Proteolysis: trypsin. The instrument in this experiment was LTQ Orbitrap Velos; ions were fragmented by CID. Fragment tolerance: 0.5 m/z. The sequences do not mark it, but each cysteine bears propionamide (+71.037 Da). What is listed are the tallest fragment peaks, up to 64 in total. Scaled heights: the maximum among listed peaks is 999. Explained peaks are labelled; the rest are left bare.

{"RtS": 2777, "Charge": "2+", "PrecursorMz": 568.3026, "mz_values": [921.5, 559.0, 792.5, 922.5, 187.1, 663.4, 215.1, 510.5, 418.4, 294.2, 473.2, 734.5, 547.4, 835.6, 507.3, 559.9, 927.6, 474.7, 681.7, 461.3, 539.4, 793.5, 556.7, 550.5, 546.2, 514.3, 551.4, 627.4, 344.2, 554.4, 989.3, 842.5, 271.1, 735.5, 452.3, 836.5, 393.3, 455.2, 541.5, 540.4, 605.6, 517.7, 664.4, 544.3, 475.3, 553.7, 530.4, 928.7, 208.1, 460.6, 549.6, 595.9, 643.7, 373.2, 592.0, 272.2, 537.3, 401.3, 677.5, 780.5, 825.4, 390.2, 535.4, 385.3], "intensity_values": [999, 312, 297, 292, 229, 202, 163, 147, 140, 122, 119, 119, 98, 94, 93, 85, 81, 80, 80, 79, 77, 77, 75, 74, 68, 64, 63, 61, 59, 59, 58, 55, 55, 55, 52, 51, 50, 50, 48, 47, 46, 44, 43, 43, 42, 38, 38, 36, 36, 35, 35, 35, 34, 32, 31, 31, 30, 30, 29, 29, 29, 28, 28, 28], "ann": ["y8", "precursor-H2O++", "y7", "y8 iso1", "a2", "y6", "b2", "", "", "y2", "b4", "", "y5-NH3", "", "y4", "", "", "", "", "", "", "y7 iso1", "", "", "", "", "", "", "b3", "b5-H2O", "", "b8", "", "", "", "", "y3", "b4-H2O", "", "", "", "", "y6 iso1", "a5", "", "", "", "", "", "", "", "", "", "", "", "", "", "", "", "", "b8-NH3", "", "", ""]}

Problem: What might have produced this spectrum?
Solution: TLEEVGNVFK (prob. 0.99)